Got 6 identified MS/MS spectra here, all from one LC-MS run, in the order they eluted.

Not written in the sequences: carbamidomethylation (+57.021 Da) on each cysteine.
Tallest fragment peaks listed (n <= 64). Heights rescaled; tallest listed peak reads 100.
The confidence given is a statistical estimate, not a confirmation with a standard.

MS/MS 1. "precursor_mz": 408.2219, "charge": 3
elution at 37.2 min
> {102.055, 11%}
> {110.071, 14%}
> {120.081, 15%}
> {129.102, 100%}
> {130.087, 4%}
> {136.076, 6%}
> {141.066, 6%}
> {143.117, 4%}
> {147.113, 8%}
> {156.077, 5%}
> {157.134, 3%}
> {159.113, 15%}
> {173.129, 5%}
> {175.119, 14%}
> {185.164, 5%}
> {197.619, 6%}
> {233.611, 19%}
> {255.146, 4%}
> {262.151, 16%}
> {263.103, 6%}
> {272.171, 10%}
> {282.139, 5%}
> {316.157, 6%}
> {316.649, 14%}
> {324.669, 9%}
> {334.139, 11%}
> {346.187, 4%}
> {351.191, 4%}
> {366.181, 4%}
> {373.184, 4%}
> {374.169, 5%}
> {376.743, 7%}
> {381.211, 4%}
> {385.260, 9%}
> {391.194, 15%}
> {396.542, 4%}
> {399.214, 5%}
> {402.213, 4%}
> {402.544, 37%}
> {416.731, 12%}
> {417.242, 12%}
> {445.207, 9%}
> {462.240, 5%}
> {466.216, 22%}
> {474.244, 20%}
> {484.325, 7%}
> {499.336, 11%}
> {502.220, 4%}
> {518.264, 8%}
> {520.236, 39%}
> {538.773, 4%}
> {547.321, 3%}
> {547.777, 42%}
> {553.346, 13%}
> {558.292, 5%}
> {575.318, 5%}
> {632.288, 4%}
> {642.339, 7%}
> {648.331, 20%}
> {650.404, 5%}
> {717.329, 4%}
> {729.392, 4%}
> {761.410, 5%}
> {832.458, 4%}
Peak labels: 175.119 = y1, 262.151 = y2, 520.236 = y4, 648.331 = y5, 324.669 = y5^2, 761.410 = y6, 381.211 = y6^2, 474.244 = y8^2, 547.777 = y9^2, 391.194 = b3, 575.318 = b5, 832.458 = b7, 416.731 = b7^2, 316.157 = y5-17^2, 538.773 = y9-18^2, 373.184 = b3-18, 374.169 = b3-17, 445.207 = b4-17, 558.292 = b5-17, 547.321 = a5, 402.213 = parent-18^3, 402.544 = parent-17^3, 263.103 = internal FD, 334.139 = internal FDA, 102.055 = imm(E), 120.081 = imm(F)
Proposed peptides:
1) KFDALKEESR [strong]
Molecular formula: C53H87N15O18
Precursor mass error: +7.0 ppm
Neutral mass: 1221.644 Da

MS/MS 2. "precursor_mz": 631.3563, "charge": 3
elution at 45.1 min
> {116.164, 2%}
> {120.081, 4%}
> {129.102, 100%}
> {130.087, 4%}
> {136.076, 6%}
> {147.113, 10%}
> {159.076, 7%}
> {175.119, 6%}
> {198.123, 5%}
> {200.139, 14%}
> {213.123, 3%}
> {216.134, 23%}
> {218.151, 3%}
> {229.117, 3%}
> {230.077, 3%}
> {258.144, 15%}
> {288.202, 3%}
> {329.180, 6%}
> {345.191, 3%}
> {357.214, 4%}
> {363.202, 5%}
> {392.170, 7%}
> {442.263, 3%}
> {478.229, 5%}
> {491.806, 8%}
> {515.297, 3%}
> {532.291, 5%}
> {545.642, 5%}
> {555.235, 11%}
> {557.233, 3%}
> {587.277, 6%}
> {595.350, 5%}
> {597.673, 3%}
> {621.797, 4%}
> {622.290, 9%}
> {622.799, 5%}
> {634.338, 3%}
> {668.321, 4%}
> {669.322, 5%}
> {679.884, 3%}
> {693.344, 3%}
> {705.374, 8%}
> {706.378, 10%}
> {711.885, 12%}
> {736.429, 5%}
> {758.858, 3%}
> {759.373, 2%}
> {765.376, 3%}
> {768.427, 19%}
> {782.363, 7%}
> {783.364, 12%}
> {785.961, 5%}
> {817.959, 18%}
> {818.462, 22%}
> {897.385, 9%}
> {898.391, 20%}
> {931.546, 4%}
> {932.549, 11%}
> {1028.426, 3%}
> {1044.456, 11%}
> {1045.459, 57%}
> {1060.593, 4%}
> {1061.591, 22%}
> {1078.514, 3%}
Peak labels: 147.113 = y1, 218.151 = y2, 711.885 = y13^2, 768.427 = y14^2, 817.959 = y15^2, 545.642 = y15^3, 597.673 = y17^3, 159.076 = b2, 258.144 = b3, 357.214 = b4, 129.102 = y1-18, 130.087 = y1-17, 679.884 = y13-64^2, 736.429 = y14-64^2, 785.961 = y15-64^2
Proposed peptides:
1) TGVVLSNKM(+15.99)DKTITVAAK [strong]
Molecular formula: C81H146N22O27S
Precursor mass error: +1.2 ppm
Source protein: Small ribosomal subunit protein uS17 (rpsQ, A0A3E4NMX8)
Species: Bacteroides xylanisolvens
Neutral mass: 1891.047 Da
Another precursor seems to contribute: AKEIIATVSAEK [z=2] - 200.139 = b2, 329.180 = b3, 442.263 = b4, 634.338 = y6, 705.374 = y7, 818.462 = y8, 931.546 = y9, 1060.593 = y10

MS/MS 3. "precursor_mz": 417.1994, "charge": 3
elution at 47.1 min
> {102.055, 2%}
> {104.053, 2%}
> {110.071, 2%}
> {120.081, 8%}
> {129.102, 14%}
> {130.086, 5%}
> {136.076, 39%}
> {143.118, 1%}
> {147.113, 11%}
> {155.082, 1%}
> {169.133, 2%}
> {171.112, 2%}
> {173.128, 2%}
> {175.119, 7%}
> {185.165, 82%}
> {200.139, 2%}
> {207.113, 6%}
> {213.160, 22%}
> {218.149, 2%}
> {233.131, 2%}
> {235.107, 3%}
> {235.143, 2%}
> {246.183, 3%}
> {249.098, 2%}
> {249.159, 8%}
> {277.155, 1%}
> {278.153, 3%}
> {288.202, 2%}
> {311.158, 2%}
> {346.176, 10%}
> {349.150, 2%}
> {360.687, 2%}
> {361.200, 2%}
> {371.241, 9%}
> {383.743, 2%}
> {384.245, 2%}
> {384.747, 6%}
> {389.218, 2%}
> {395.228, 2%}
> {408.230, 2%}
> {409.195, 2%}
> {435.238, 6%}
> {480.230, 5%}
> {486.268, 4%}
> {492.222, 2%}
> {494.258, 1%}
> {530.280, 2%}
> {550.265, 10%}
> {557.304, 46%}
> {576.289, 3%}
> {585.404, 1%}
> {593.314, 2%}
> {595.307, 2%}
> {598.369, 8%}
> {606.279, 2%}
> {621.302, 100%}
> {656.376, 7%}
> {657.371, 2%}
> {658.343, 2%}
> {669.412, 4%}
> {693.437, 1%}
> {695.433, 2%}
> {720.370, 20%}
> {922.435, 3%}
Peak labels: 147.113 = y1, 218.149 = y2, 494.258 = y4, 595.307 = y5, 492.222 = b4, 129.102 = y1-18, 130.086 = y1-17, 200.139 = y2-18, 102.055 = imm(E), 120.081 = imm(F), 136.076 = imm(Y)
Proposed peptides:
1) GRDYYTEFAK [strong]
Molecular formula: C57H80N14O18
Precursor mass error: -0.9 ppm
Source protein: Hydroxylamine reductase (hcp, A0A6N2UY24)
Species: Bacteroides intestinalis
Neutral mass: 1248.576 Da
Another precursor seems to contribute: LVADM(+15.99)IR [z=2] - 175.119 = y1, 213.160 = b2, 288.202 = y2, 435.238 = y3, 550.265 = y4, 621.302 = y5, 720.370 = y6

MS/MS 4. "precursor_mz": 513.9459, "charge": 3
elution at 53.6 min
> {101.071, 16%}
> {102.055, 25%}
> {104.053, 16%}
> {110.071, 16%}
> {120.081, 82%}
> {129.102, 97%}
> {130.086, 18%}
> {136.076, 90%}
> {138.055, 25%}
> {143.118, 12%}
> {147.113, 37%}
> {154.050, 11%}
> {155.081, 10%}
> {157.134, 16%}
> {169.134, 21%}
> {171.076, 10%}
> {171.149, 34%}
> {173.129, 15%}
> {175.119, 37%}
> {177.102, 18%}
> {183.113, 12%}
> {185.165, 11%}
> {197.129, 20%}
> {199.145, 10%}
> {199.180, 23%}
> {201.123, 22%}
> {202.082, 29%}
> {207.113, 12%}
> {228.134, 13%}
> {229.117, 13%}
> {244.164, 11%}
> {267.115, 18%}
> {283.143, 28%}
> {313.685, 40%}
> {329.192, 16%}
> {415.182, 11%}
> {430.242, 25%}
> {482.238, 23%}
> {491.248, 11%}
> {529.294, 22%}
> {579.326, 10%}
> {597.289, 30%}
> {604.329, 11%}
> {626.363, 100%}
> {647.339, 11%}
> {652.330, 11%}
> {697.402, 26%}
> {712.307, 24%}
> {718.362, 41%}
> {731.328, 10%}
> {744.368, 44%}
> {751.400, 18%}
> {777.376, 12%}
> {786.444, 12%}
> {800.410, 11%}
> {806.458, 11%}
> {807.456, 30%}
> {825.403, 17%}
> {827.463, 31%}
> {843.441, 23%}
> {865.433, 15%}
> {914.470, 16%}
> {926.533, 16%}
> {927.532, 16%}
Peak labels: 175.119 = y1, 329.192 = y3, 430.242 = y4, 626.363 = y6, 313.685 = y6^2, 697.402 = y7, 597.289 = b7, 744.368 = b8, 843.441 = b9, 914.470 = b10, 207.113 = y4-17^2, 102.055 = imm(E), 120.081 = imm(F)
Proposed peptides:
1) GKGAPEGFVAPVTPGR [strong]
Molecular formula: C69H110N20O20
Precursor mass error: -3.0 ppm
Neutral mass: 1538.816 Da

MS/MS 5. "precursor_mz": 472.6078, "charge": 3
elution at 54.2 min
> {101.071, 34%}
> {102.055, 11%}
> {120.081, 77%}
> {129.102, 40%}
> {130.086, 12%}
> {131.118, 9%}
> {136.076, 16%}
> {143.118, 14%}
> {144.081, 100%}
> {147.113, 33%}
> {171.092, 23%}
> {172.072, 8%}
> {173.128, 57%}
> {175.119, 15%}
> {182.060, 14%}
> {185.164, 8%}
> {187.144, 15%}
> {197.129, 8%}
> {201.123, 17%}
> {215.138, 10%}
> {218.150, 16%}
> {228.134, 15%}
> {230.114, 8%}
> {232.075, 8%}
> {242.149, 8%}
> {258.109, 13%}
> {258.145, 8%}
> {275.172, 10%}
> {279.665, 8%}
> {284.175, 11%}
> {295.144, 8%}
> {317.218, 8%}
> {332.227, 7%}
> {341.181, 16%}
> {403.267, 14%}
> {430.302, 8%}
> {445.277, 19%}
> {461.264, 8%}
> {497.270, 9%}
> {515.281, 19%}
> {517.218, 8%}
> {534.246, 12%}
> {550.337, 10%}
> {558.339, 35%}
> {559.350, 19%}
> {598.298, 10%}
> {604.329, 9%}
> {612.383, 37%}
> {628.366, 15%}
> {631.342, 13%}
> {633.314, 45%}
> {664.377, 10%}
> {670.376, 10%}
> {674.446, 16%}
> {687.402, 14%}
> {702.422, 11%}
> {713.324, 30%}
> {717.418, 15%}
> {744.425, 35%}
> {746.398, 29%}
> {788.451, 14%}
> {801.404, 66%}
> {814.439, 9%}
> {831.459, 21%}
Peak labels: 147.113 = y1, 218.150 = y2, 317.218 = y3, 430.302 = y4, 559.350 = y5, 687.402 = y6, 788.451 = y7, 515.281 = b5, 258.145 = b5^2, 628.366 = b6, 129.102 = y1-18, 130.086 = y1-17, 201.123 = y2-17, 670.376 = y6-17, 497.270 = b5-18, 101.071 = imm(Q), 102.055 = imm(E)
Proposed peptides:
1) KAVESLTQELVAK [very strong]
Molecular formula: C62H110N16O21
Precursor mass error: -1.1 ppm
Neutral mass: 1414.802 Da
Another precursor seems to contribute: M(+15.99)TIDQFNFAGKK [z=3] - 332.227 = y3, 403.267 = y4, 550.337 = y5, 664.377 = y6

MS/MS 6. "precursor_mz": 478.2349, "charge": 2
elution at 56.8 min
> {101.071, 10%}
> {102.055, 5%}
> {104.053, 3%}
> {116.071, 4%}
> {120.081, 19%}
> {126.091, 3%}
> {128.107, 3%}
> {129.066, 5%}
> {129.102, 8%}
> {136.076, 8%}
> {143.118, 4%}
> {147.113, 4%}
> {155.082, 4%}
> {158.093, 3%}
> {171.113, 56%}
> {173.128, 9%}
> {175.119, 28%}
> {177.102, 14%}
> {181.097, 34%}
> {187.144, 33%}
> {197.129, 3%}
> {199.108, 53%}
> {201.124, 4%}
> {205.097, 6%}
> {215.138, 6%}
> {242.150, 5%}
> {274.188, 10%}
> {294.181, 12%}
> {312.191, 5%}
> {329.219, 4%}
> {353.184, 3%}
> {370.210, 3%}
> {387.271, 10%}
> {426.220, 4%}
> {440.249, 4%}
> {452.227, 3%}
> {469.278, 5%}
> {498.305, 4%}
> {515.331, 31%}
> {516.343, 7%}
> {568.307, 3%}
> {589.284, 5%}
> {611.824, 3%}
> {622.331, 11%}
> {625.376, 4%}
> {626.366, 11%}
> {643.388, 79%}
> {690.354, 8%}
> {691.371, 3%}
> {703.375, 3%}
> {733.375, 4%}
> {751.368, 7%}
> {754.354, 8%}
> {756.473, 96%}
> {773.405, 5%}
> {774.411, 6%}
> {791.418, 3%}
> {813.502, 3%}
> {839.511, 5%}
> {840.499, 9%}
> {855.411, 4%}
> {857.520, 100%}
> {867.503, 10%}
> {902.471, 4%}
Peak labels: 175.119 = y1, 452.227 = y3, 622.331 = y5, 751.368 = y6, 205.097 = b2, 158.093 = y1-17, 177.102 = a2, 102.055 = imm(E), 120.081 = imm(F), 136.076 = imm(Y)
Proposed peptides:
1) GFEGLYNR [strong]
Molecular formula: C43H62N12O13
Precursor mass error: -0.7 ppm
Neutral mass: 954.455 Da
Another precursor seems to contribute: PTIQQLVR [z=2] - 199.108 = b2, 274.188 = y2, 312.191 = b3, 387.271 = y3, 440.249 = b4, 515.331 = y4, 568.307 = b5, 643.388 = y5, 756.473 = y6, 857.520 = y7

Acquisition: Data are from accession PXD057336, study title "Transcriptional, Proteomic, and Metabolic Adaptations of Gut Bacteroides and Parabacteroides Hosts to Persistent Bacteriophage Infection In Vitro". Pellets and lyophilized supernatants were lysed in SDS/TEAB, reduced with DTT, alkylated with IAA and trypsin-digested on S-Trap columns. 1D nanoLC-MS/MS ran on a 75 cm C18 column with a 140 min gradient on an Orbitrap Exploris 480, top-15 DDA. Enzyme: trypsin. Acquisition details: instrument Orbitrap Exploris 480, fragmentation HCD.